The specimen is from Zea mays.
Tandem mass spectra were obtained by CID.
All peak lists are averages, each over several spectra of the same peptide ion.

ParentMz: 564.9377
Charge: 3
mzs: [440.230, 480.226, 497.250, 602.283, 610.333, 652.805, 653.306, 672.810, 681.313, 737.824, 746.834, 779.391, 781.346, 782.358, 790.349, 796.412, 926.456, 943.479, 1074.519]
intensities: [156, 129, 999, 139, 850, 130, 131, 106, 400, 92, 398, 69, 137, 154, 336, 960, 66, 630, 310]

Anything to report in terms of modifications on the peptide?
Modifications to report: none.

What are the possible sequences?
LSMGTEMFWLGHQR
Assignment confidence: 0.99

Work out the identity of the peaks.
497.250 = y4 | 796.412 = y6 | 610.333 = y5 | 943.479 = y7 | 681.313 = y11 2+ | 746.834 = y12 2+ | 790.349 = y13 2+ | 1074.519 = y8 | 440.230 = y3 | 602.283 = y9 2+ | 781.346 = y13-H2O 2+ | 653.306 = y10 2+ 13C | 652.805 = y10 2+ | 480.226 = y4-NH3 | 737.824 = y12-H2O 2+ | 779.391 = y6-NH3 | 926.456 = y7-NH3

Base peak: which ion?
Peak m/z 497.250 -> y4: the last 4 residues (GHQR), charge 1+.

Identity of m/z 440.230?
m/z 440.230 is assigned as y3, that is, the last 3 residues (HQR), charge 1+.